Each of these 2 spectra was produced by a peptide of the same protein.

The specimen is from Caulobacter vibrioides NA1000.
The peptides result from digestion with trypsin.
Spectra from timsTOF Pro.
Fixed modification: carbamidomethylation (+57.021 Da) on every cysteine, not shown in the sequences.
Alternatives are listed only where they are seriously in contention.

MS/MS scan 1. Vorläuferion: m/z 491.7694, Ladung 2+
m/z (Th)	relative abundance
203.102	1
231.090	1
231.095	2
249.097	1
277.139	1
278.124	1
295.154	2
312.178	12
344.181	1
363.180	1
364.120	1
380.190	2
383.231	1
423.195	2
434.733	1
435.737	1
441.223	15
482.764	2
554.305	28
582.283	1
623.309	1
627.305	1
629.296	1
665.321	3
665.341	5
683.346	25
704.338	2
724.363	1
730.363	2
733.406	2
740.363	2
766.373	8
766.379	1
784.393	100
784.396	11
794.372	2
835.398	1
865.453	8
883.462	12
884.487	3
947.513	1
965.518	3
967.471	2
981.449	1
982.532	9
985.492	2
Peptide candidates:
  VVTELEHR	near certain
Peak labels:
* 203.102 = int TE-CO
* 231.095 = int TE
* 295.154 = y2-NH3
* 312.178 = y2
* 344.181 = int TEL
* 380.190 = int LEH
* 441.223 = y3
* 482.764 = prec-H2O++
* 554.305 = y4
* 665.341 = y5-H2O
* 683.346 = y5
* 766.379 = y6-H2O
* 784.393 = y6
* 865.453 = y7-H2O
* 883.462 = y7
* 982.532 = prec

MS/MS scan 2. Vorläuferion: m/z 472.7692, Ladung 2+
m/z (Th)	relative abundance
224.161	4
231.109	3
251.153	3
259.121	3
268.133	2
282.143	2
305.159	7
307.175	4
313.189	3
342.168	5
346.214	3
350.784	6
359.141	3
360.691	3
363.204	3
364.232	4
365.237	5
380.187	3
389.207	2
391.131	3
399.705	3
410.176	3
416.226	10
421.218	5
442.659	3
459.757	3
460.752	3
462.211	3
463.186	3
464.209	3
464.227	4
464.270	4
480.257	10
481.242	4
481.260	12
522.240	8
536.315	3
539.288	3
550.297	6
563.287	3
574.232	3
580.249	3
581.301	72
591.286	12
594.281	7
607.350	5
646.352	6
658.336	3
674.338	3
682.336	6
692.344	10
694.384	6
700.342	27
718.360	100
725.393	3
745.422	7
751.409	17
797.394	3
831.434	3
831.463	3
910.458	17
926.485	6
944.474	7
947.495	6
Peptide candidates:
  IIHTSAFR	near certain
Peak labels:
* 305.159 = y2-NH3
* 364.232 = b3
* 416.226 = y7++
* 480.257 = y4
* 563.287 = y5-H2O
* 581.301 = y5
* 700.342 = y6-H2O
* 718.360 = y6
* 831.434 = y7

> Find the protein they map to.
Deoxyguanosinetriphosphate triphosphohydrolase-like protein (CCNA_02087, B8GX62).

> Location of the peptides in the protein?
IIHTSAFR (43-50), VVTELEHR (136-143).

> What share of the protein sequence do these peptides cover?
The peptides cover 16 of the 394 residues, i.e. 4%.